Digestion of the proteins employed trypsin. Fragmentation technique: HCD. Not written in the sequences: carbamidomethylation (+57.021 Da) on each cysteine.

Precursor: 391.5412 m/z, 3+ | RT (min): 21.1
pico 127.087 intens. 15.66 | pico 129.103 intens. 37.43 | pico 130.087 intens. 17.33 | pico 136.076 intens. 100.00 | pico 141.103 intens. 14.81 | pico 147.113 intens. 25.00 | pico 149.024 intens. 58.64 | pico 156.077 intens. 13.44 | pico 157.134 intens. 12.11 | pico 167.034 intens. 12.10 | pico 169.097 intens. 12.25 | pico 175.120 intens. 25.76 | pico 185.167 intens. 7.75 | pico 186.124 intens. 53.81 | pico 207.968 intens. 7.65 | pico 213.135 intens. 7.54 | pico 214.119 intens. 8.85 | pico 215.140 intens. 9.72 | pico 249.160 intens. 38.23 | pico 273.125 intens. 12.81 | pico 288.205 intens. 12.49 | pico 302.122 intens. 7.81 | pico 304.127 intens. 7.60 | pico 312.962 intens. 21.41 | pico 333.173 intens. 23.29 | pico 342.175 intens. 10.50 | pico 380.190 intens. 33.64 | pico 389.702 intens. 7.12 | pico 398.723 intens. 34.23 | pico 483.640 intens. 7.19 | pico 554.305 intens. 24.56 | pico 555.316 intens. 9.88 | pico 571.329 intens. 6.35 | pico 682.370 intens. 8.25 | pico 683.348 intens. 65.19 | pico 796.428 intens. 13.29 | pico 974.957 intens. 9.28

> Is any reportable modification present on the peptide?
No, none to report.

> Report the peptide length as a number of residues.
It contains 9 residues.

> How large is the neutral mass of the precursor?
1171.602 Da, obtained as 3 × (m/z − 1.00728).

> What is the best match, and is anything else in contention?
NVYIEEHIR
ID confidence: 99%

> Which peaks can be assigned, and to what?
175.120 → y1
288.205 → y2
213.135 → y3^2
554.305 → y4
683.348 → y5
342.175 → y5^2
796.428 → y6
398.723 → y6^2
214.119 → b2
333.173 → y5-H2O^2
186.124 → a2
136.076 → immonium Y

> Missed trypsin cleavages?
No missed cleavages.